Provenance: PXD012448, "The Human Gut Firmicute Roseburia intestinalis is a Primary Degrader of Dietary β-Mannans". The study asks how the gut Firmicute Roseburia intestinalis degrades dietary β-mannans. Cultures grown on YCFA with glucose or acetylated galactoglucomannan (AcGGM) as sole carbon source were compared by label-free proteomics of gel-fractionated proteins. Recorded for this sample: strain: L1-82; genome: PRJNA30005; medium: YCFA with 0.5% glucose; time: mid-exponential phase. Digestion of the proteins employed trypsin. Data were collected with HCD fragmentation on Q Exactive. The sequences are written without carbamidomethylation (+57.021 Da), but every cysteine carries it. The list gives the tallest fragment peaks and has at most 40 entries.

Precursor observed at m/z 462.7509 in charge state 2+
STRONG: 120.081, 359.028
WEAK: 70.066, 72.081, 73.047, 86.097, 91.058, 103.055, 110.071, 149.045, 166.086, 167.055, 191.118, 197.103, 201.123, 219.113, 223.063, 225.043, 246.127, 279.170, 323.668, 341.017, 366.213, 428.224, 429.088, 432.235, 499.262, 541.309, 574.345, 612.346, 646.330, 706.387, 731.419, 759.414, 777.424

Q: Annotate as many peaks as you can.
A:
| m/z | ion |
|---|---|
| 166.086 | y1 +F |
| 279.170 | y2 +L |
| 706.387 | y6 |
| 777.424 | y7 +A |
| 219.113 | b2 +FA |
| 432.235 | b4 +GR |
| 646.330 | b6 +VD |
| 323.668 | b6++ |
| 759.414 | b7 +L |
| 191.118 | a2 |
| 731.419 | a7 |
| 428.224 | int. GRVD |
| 72.081 | Imm-V |
| 86.097 | Imm-L/I |
| 120.081 | Imm-F |

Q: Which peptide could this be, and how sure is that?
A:
* FAGRVDLF [99%]